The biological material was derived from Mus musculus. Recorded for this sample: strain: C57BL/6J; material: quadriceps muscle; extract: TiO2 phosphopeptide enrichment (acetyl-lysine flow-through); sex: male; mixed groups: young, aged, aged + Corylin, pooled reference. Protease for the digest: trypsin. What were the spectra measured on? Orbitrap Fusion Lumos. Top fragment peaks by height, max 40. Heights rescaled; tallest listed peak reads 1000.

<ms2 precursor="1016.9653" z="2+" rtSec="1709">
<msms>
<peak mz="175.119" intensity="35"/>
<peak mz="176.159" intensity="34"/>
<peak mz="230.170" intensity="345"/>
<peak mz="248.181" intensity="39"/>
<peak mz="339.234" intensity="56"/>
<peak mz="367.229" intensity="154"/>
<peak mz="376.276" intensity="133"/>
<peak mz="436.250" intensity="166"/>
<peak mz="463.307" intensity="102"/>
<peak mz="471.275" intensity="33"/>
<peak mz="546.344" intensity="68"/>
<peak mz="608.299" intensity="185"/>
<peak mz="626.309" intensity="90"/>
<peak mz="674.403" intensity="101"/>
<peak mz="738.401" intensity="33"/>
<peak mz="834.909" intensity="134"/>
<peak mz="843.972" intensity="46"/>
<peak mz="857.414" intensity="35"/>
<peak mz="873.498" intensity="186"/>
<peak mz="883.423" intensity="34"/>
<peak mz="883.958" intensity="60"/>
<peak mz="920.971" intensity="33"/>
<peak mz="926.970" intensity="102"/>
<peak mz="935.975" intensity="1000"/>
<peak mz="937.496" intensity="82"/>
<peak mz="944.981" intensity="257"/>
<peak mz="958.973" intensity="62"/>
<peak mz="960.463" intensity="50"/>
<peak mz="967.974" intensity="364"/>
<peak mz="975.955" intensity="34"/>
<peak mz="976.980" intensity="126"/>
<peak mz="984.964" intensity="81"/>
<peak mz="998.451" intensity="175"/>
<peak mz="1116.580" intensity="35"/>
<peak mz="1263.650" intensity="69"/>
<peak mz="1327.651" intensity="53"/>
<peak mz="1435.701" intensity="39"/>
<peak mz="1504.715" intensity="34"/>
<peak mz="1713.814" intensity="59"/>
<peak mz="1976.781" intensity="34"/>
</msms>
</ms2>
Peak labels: 376.276 is y1 +K[TMT6plex] | 463.307 is y2 +S | 738.401 is y5 +GAM[Oxidation] | 937.496 is y7 +AQ | 1327.651 is y11 | 367.229 is b1 +[TMT6plex]-H | 546.344 is y3-CH4SO | 674.403 is y5-CH4SO | 873.498 is y7-CH4SO | 1116.580 is y10-CH4SO | 1263.650 is y11-CH4SO | 1435.701 is y13-CH4SO | 436.250 is b2-H3PO4 | 608.299 is b4-H3PO4 | 883.423 is b7-H3PO4 | 998.451 is b8-H3PO4 | 339.234 is a1 | 967.974 is precursor-H3PO4^2 | 984.964 is precursor-CH4SO^2 | 230.170 is intact tag
Best hit: [TMT6plex]-HS[Phospho]GDFGADAQGAM[Oxidation]SK[TMT6plex]
Confidence: very strong
Lower-ranked matches: n/a
Formula: C76[13C]8H132N21[15N]2O31PS
Monoisotopic mass: 2031.9127 Da
Precursor mass error: +1.6 ppm
Matched intensity: 52%
Bond coverage: 6 of 14
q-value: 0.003
Observed mass: 2031.916 Da
Order not shown by the fragments: S2-D4, F5-D8, A9-Q10, G11-M13